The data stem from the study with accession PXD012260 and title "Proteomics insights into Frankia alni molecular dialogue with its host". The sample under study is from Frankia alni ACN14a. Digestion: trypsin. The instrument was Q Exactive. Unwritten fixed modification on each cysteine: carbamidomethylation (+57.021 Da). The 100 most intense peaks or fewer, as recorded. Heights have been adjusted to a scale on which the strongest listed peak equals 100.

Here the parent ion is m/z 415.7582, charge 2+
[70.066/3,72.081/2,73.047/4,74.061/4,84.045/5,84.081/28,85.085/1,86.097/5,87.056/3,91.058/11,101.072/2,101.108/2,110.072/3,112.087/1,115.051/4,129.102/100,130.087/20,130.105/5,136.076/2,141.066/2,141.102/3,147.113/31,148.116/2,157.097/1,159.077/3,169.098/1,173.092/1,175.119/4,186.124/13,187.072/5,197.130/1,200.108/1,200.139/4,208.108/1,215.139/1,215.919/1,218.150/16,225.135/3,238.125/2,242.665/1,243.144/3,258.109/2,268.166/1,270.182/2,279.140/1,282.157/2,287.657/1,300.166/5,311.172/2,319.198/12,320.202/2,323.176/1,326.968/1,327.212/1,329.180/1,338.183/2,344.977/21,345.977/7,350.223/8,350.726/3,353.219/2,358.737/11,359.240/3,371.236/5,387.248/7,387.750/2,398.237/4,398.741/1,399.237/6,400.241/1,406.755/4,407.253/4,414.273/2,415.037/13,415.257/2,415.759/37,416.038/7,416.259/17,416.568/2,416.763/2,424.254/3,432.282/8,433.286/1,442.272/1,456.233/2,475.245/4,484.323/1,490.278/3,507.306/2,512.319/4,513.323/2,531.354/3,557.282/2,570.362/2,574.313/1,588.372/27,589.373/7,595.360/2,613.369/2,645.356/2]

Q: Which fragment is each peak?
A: 147.113 (y1 +K), 218.150 (y2 +A), 319.198 (y3 +T), 432.282 (y4 +L), 531.354 (y5 +V), 588.372 (y6 +G), 358.737 (y7²⁺ +K), 387.248 (y8²⁺ +G), 115.051 (b2 +GG), 243.144 (b3 +K), 300.166 (b4 +G), 399.237 (b5 +V), 512.319 (b6 +L), 613.369 (b7 +T), 129.102 (y1-H2O), 130.087 (y1-NH3), 200.139 (y2-H2O), 414.273 (y4-H2O), 570.362 (y6-H2O), 350.223 (y7-NH3²⁺), 225.135 (b3-H2O), 282.157 (b4-H2O), 595.360 (b7-H2O), 87.056 (a2), 484.323 (a6), 406.755 (precursor-H2O²⁺), 415.759 (precursor²⁺), 157.097 (internal-GV), 173.092 (internal-TA), 186.124 (internal-GK), 197.130 (internal-LT-H2O), 215.139 (internal-LT), 270.182 (internal-GVL), 72.081 (imm. V), 74.061 (imm. T), 84.081 (imm. K-NH3), 86.097 (imm. L/I), 101.108 (imm. K), 85.085 (imm. K-NH3 isotope), 130.105 (y1-H2O isotope), 148.116 (y1 isotope), 320.202 (y3 isotope), 350.726 (y7-NH3²⁺ isotope), 359.240 (y7²⁺ isotope), 387.750 (y8²⁺ isotope), 400.241 (b5 isotope), 416.259 (precursor²⁺ isotope), 416.763 (precursor²⁺ 2nd isotope), 433.286 (y4 isotope), 513.323 (b6 isotope), 589.373 (y6 isotope)

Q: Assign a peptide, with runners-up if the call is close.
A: GGKGVLTAK [99%]

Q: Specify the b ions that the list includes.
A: b2, b3, b4, b5, b6 and b7.